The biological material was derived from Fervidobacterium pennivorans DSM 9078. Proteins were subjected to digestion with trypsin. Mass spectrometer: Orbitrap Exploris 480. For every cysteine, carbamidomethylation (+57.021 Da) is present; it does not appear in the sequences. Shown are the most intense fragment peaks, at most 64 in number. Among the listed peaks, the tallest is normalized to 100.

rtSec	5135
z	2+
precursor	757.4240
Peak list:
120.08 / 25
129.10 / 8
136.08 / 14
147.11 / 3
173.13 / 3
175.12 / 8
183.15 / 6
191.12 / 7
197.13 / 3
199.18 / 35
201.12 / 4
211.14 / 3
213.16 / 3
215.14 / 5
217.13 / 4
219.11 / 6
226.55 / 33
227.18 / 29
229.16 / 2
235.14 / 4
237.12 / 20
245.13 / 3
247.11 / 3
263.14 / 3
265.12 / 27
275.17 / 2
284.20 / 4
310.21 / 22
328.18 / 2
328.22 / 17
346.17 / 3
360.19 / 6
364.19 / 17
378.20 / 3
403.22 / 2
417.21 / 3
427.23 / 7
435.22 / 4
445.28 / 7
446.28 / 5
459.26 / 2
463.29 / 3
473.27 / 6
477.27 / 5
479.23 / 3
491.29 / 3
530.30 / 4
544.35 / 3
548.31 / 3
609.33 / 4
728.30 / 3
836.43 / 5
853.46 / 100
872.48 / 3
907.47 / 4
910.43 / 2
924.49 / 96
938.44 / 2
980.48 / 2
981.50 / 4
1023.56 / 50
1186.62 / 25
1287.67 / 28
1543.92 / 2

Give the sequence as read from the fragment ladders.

With m/z 757.4240 and charge 2+, the precursor has a neutral mass of 1512.833 Da.

y series, C-terminal end first, starting from the mass of water plus a proton (19.018):
y1 175.12: +156.10 = R
y? 446.28: +271.16 = a gap that this step does not resolve
y? 609.33: +163.05 = Y
y? 853.46: +244.13 = a mass that would fit F + P, or L/I + M
y? 924.49: +71.03 = A
y? 1023.56: +99.07 = V
y? 1186.62: +163.06 = Y
y? 1287.67: +101.05 = T
From the final y ion to the full peptide (MH+): 226.17 = tentatively L/I + L/I

From the N-terminus, the b series, with one proton (1.007) as its origin:
b2 227.18: +226.17 = tentatively L/I + L/I
b3 328.22: +101.04 = T
b4 491.29: +163.07 = Y

Putting the steps together: [226.17]TYVA[244.13]Y[271.16]R. This is not a full sequence.

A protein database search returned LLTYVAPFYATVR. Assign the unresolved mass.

226.17 = LL (calculated 226.168)
244.13 = PF (calculated 244.121)
271.16 = ATV (calculated 271.153)
Whole peptide: calculated 1512.834 Da, measured 1512.833.

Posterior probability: 99%
Identified fragments:
120.08,immonium F
136.08,immonium Y
173.13,internal TV-CO
175.12,y1
197.13,internal LT-H2O
199.18,a2
201.12,internal TV
215.14,internal LT
217.13,internal PF-CO
227.18,b2
235.14,internal YV-CO
237.12,internal TY-CO
245.13,internal PF
247.11,internal TY-H2O
263.14,internal YV
265.12,internal TY
310.21,b3-H2O
328.22,b3
346.17,internal TYV-H2O
360.19,internal LTY-H2O
364.19,internal TYV
378.20,internal LTY
427.23,y7++
435.22,internal TYVA
446.28,y4
463.29,a4
473.27,b4-H2O
477.27,internal LTYV
479.23,internal APFY
491.29,b4
609.33,y5
836.43,y7-NH3
853.46,y7
907.47,y8-NH3
924.49,y8
1023.56,y9
1186.62,y10
1287.67,y11